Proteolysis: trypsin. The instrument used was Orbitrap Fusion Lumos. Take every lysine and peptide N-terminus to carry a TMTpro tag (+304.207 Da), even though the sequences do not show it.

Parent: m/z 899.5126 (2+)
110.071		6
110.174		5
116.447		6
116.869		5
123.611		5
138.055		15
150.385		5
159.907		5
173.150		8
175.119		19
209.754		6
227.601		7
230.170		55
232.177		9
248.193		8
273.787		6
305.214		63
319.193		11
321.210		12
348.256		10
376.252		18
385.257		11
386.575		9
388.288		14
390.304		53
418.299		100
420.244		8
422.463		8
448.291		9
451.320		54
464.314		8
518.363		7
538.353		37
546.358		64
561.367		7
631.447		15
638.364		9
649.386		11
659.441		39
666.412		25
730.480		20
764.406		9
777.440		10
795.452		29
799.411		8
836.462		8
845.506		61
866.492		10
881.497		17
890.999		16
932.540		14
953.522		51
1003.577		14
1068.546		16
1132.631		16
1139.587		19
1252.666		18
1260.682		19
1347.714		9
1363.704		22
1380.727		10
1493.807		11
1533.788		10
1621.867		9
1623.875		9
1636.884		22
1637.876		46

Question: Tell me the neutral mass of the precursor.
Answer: 1797.011 Da; that is (m/z − 1.00728) times 2.

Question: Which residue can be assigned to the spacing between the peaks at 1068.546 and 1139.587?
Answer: Between the peaks lies a gap of 71.041, matching alanine (A), for which the residue mass is 71.037.

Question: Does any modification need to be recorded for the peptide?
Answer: No, there is none to report.

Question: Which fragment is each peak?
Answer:
451.320 → y1+ +K
538.353 → y2+ +S
666.412 → y3+ +Q
795.452 → y4+ +E
866.492 → y5+ +A
953.522 → y6+ +S
1068.546 → y7+ +D
1139.587 → y8+ +A
1252.666 → y9+ +L
1380.727 → y10+ +Q
418.299 → b1+ +I
546.358 → b2+ +Q
659.441 → b3+ +L
730.480 → b4+ +A
845.506 → b5+ +D
932.540 → b6+ +S
1003.577 → b7+ +A
1260.682 → b9+ +EQ
1347.714 → b10+ +S
649.386 → y3-NH3+
777.440 → y4-H2O+
1363.704 → y10-NH3+
390.304 → a1+
518.363 → a2+
631.447 → a3+
890.999 → precursor-NH3++
305.214 → tag ion

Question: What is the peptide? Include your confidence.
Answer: IQLADSAEQSK
Posterior probability: 99%

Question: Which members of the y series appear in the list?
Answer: y1, y2, y3, y4, y5, y6, y7, y8, y9 and y10.

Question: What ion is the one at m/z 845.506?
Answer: m/z 845.506: b5+, the first 5 residues (IQLAD), charge 1+.

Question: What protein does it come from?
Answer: Microtubule-actin cross-linking factor 1, isoforms 1/2/3/4 (Macf1, Q9QXZ0), residues 1934 to 1944.

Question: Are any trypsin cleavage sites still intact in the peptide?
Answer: The peptide contains none.